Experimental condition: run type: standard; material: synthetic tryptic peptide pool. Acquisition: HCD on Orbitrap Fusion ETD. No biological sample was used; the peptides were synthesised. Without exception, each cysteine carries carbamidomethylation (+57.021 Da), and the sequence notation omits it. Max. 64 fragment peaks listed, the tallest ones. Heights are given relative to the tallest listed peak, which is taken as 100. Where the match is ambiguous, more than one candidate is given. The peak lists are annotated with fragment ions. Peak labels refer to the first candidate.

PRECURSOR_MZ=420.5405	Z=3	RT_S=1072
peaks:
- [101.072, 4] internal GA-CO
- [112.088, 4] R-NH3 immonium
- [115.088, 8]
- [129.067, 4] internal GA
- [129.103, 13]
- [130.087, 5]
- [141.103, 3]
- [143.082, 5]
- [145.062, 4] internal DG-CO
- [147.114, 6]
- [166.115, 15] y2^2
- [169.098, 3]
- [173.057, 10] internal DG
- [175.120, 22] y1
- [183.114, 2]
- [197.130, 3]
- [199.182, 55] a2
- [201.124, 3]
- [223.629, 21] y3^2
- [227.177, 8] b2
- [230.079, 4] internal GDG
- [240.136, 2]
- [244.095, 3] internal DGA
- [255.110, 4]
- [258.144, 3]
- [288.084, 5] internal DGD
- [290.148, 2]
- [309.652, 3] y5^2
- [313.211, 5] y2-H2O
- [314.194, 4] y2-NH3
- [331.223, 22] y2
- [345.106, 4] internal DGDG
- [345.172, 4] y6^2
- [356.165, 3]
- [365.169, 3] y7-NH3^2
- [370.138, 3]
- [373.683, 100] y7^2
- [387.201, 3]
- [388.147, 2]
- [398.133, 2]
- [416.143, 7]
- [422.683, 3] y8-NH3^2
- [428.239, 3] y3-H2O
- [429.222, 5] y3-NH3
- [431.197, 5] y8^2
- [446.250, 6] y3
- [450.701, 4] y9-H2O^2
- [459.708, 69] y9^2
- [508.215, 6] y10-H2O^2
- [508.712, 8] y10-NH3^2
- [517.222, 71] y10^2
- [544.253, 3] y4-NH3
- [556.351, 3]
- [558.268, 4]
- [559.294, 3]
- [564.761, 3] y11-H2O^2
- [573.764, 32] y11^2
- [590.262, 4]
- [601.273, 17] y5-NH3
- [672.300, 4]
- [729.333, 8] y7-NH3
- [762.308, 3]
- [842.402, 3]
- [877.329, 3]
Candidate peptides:
* LIDGDGAGDDRR	99%
Modifications: none; Matched intensity: 84%; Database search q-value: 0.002; Termini: one end was not made by the enzyme; Stretches of unproven order: G8-D9